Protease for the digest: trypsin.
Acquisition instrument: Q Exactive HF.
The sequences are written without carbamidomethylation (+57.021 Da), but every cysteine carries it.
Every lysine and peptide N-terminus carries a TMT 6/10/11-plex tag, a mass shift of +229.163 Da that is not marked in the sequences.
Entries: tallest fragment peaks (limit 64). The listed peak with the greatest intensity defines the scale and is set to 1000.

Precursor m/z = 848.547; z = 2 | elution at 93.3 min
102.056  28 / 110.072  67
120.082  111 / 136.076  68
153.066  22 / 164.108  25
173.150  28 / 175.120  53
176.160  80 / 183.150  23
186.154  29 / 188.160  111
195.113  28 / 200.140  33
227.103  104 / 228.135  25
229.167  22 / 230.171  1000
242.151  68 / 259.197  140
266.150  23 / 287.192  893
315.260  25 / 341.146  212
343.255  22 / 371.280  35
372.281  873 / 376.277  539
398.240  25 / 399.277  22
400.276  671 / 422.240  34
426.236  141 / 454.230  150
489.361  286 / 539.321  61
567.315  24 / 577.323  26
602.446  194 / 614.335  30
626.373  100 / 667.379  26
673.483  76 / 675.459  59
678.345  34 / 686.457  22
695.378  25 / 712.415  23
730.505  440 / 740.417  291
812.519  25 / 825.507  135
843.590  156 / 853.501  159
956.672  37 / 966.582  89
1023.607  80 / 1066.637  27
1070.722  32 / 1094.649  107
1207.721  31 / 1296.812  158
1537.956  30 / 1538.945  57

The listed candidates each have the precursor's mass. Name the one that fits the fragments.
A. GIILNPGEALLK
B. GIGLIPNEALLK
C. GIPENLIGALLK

It is C, GIPENLIGALLK. Count the b and y ions that match: 10 for A, 10 for B and 18 for C.

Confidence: 99%
Interpreted peaks: 376.277 y1, 489.361 y2, 602.446 y3, 673.483 y4, 730.505 y5, 843.590 y6, 956.672 y7, 1070.722 y8, 1296.812 y10, 287.192 b1, 400.276 b2, 626.373 b4, 740.417 b5, 853.501 b6, 966.582 b7, 1023.607 b8, 1094.649 b9, 1207.721 b10, 259.197 a1, 372.281 a2, 825.507 a6, 200.140 int. NL-28, 227.103 int. PE, 228.135 int. NL, 242.151 int. IGA, 341.146 int. PEN, 398.240 int. NLIG, 454.230 int. IPEN, 567.315 int. PENLI, 102.056 imm(E), 230.171 whole tag